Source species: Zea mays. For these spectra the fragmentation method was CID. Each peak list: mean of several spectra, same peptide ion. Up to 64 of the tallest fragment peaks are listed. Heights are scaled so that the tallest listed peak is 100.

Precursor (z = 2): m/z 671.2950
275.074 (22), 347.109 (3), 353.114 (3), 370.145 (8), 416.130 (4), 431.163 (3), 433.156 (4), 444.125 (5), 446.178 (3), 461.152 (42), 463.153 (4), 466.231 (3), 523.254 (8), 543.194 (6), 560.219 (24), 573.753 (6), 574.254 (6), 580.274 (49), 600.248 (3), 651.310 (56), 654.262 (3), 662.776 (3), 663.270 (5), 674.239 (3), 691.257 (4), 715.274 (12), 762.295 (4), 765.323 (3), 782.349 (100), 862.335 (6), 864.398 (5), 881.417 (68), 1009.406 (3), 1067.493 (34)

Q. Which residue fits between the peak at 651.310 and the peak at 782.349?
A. The gap comes to 131.039. The residue that fits is methionine (M), residue mass 131.040.

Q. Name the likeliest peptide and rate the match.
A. NC[Carbamidomethyl]WVMAGGFSGR, 99%

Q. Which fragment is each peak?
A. 466.231 = y4+, 523.254 = y5+, 580.274 = y6+, 651.310 = y7+, 782.349 = y8+, 881.417 = y9+, 1067.493 = y10+, 275.074 = b2+, 461.152 = b3+, 560.219 = b4+, 691.257 = b5+, 762.295 = b6+, 765.323 = y8-NH3+, 444.125 = b3-NH3+, 543.194 = b4-NH3+, 433.156 = a3+, 663.270 = a5+, 662.776 = precursor-NH3++, 347.109 = internal C[Carbamidomethyl]W, 446.178 = internal C[Carbamidomethyl]WV